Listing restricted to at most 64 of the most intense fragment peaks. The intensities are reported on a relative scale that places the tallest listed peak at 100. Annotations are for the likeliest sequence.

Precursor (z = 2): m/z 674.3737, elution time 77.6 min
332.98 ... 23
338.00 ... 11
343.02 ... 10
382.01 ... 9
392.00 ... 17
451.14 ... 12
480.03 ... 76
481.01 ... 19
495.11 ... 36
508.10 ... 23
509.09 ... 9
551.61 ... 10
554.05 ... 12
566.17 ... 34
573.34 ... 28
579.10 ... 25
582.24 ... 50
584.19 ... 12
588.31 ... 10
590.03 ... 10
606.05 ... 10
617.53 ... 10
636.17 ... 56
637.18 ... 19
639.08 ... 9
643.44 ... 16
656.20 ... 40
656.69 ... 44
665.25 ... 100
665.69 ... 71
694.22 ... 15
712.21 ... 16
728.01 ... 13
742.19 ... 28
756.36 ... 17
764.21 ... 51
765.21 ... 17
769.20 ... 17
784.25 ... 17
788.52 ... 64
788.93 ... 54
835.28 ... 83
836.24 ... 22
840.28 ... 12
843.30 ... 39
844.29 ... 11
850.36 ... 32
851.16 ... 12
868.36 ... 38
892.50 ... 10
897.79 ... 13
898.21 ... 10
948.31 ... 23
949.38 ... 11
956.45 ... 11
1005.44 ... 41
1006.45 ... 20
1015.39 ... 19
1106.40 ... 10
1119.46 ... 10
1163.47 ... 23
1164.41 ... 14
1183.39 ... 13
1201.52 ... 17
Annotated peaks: 665.25 is precursor-H2O++; 835.28 is y7+; 480.03 is y3+; 636.17 is y5+; 764.21 is y6+; 582.24 is y11++; 1005.44 is y9+; 868.36 is b10+; 495.11 is b6-H2O+; 566.17 is b7-H2O+; 579.10 is y4+; 1163.47 is y11+; 332.98 is y2+; 948.31 is y8+; 836.24 is y7+ iso1; 1006.45 is y9+ iso1; 481.01 is y3+ iso1; 1015.39 is b11+; 637.18 is y5+ iso1; 765.21 is y6+ iso1; 769.20 is b9+; 1201.52 is b12+; 712.21 is b8+; 694.22 is b8-H2O+; 1164.41 is y11+ iso1; 1183.39 is b12-H2O+; 840.28 is a10+; 584.19 is b7+; 949.38 is y8+ iso1; 343.02 is b4+; 1106.40 is y10+; 382.01 is b5-H2O+
Ranked matches: {"ALGTGIAQGVFWK": "very strong, 99%"}
Elemental formula: C64H98N16O16; Error: -1.4 ppm; Bonds covered: 11 of 12; Protein: Holo-[acyl-carrier-protein] synthase (acpS, B5ZW71); Observed mass: 1346.733 Da; Residues whose order the peaks leave open: A1-L2

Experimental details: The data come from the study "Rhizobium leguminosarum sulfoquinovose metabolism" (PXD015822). Source species: Rhizobium cf. leguminosarum. The sample: material: whole cell lysate; treatment: sulfoquinovose. Proteins were cut into peptides with trypsin. The measurements used LTQ Orbitrap Elite as the mass spectrometer and CID for fragmentation. Low-resolution MS/MS; allow 0.5 m/z on fragment masses.